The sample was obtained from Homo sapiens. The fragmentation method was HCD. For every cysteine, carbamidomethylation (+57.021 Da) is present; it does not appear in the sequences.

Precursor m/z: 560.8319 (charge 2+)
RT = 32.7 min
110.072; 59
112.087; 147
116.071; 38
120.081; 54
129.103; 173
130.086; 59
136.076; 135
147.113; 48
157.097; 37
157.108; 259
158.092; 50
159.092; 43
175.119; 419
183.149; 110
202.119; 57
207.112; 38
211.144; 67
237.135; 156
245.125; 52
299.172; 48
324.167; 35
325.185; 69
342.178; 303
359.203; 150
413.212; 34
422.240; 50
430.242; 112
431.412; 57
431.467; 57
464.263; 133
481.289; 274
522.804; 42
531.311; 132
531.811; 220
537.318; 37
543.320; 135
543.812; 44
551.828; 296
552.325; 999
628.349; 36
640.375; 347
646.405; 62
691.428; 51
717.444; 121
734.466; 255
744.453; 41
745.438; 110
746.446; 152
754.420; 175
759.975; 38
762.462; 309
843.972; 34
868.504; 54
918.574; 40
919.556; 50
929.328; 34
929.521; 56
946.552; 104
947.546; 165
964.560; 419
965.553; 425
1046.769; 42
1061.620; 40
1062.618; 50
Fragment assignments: [(175.119, "y1 +R"), (359.203, "y3 +PS"), (430.242, "y4 +A"), (543.320, "y5 +L"), (640.375, "y6 +P"), (754.420, "y7 +N"), (964.560, "y9 +PL"), (481.289, "b4"), (691.428, "b6 +PL"), (762.462, "b7 +A"), (946.552, "b9 +PS"), (157.108, "y1-18"), (158.092, "y1-17"), (245.125, "y2-17"), (342.178, "y3-17"), (413.212, "y4-17"), (237.135, "b2-17"), (464.263, "b4-17"), (744.453, "b7-18"), (745.438, "b7-17"), (929.521, "b9-17"), (734.466, "a7"), (551.828, "precursor-18^2"), (552.325, "precursor-17^2"), (183.149, "int(PL-28)"), (211.144, "int(PL)"), (325.185, "int(PLN)"), (422.240, "int(PLNP)"), (112.087, "imm. R-17")]
Top hit: RPLNPLAPSR
Certainty: confident, 99%
Elemental formula: C49H85N17O13
Calculated mass: 1119.6513 Da
Mass error: -1.8 ppm
Source protein: ERO1-like protein beta (ERO1B, Q86YB8)
Position in protein: 215-224
Protein's organism: Homo sapiens